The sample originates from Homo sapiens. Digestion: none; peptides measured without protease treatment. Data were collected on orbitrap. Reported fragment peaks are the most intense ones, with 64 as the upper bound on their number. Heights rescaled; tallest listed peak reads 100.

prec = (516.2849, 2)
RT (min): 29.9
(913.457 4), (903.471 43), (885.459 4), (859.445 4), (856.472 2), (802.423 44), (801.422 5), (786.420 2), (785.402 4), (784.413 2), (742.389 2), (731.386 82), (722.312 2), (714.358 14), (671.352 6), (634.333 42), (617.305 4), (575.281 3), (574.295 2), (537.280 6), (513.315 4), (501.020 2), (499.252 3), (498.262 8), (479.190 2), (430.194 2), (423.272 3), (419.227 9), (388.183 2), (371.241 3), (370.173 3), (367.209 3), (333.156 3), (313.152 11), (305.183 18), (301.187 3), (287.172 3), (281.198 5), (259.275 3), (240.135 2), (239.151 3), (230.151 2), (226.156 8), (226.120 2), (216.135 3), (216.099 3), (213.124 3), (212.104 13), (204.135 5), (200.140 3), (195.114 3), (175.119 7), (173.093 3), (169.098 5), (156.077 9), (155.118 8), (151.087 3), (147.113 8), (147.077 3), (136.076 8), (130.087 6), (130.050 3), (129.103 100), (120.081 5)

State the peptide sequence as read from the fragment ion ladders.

Precursor m/z = 516.2849, charge = 2+, neutral mass = 1030.555 Da.

y-ion series, C-terminus onward, starting at 19.018 (water plus a proton):
y1 175.119: +156.101 = R
y? 537.280: +362.161 = a gap, left open
y? 634.333: +97.053 = P
y? 731.386: +97.053 = P
y? 802.423: +71.037 = A
y? 903.471: +101.048 = T
From the last y ion up to MH+: 128.09 = K

b series (read from the N-terminus; start 1.007, a proton):
b2 230.151: +229.144 = possibly K + T
b3 301.187: +71.036 = A

That gives KTAPP[362.161 Da]R; these steps do not settle the rest.

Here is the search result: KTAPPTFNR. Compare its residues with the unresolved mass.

362.161 = TFN (calculated 362.159)
Whole peptide: calculated 1030.556 Da, measured 1030.555.

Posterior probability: 0.99
Matched peaks: [(731.386, "y6"), (802.423, "y7"), (903.471, "y8"), (634.333, "y5"), (714.358, "y6-17"), (175.119, "y1"), (537.280, "y4"), (120.081, "Imm-F"), (169.098, "int AP"), (885.459, "y8-18"), (785.402, "y7-17"), (617.305, "y5-17"), (213.124, "b2-17"), (173.093, "int TA"), (195.114, "int PP"), (301.187, "b3"), (230.151, "b2"), (784.413, "y7-18")]